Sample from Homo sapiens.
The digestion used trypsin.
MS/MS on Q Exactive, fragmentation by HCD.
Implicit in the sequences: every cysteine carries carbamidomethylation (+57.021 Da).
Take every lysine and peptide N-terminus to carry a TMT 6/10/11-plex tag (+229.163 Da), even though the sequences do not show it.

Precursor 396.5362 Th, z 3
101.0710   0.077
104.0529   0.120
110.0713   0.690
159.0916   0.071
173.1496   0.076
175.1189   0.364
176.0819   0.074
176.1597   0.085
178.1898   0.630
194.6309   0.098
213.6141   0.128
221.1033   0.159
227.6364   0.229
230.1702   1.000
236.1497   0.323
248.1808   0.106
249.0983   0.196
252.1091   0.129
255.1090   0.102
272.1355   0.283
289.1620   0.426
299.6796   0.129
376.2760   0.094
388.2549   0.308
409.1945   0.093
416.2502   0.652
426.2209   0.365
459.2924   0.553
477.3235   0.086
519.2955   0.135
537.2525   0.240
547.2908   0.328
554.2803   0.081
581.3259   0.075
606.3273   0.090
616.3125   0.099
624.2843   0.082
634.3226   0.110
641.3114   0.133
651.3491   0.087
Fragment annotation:
- 101.0710: imm(Q)
- 104.0529: imm(M)
- 110.0713: imm(H)
- 159.0916: imm(W)
- 175.1189: y1
- 213.6141: y3(2+)
- 230.1702: whole tag
- 252.1091: int HN
- 272.1355: y2-NH3
- 289.1620: y2
- 388.2549: a1
- 409.1945: y3-NH3
- 416.2502: b1
- 426.2209: y3
- 519.2955: a2
- 537.2525: y4-NH3
- 547.2908: b2
- 554.2803: y4
- 606.3273: a3
- 616.3125: b3-H2O
- 624.2843: y5-NH3
- 634.3226: b3
- 641.3114: y5
Putative peptide: WMSQHNR
Confidence in the match: 99%
Other candidates: n/a
Modified residues: only the fixed ones | Elemental formula: C48[13C]4H79N16[15N]O13S | Matched intensity: 66% | Bonds covered: 6 of 6 | Source protein: Platelet-activating factor acetylhydrolase IB subunit alpha2 (PAFAH1B2, P68402) | Position in protein: 24-30 | Organism: Homo sapiens | Observed mass: 1186.587 Da